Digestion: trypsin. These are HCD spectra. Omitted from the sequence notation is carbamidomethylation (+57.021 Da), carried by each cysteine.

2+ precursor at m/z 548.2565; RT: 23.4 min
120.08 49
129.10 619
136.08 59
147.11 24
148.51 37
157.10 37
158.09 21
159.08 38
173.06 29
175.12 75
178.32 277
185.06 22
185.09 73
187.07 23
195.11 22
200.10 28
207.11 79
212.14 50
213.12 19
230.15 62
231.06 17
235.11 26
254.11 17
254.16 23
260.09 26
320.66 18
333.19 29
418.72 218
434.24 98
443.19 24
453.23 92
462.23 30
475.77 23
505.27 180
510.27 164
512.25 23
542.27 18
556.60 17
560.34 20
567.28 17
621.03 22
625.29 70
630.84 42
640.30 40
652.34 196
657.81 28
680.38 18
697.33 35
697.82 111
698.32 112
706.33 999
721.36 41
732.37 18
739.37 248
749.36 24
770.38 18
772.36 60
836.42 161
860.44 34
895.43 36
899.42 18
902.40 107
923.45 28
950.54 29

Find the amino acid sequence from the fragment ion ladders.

Precursor m/z 548.2565, charge 2+, neutral mass 1094.498 Da.

y ladder, read from the C-terminal end, beginning with water plus a proton (19.018):
y1 175.12: +156.10 = R
y3 333.19: +158.07 = possibly A + S, or G + T
y4 434.24: +101.05 = T
y5 505.27: +71.03 = A
y6 652.34: +147.07 = F
y7 739.37: +87.03 = S
y8 836.42: +97.05 = P
y9 923.45: +87.03 = S
Difference between MH+ and the last y ion: 172.06 = possibly D + G

With a proton (1.007) as the starting point, the b ladder from the N-terminus reads:
b2 173.06: +172.05 = possibly D + G
b3 260.09: +87.03 = S

From these steps alone: [172.05 Da]SPSFAT[158.07 Da]R.

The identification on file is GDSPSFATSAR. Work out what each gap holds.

GD weighs 172.048, for the gap of 172.05.
SA weighs 158.069, for the gap of 158.07.
Peptide mass: 1094.499 Da (calculated).

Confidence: 0.99
Matched peaks: imm F 120.08 | y_1-NH3 158.09 | b_2 173.06 | y_1 175.12 | b_3 260.09 | y_3 333.19 | y_8 2+ 418.72 | y_4 434.24 | y_9-H2O 2+ 453.23 | y_9 2+ 462.23 | y_5 505.27 | y_6 652.34 | y_7-H2O 721.36 | y_7 739.37 | y_8 836.42 | y_9 923.45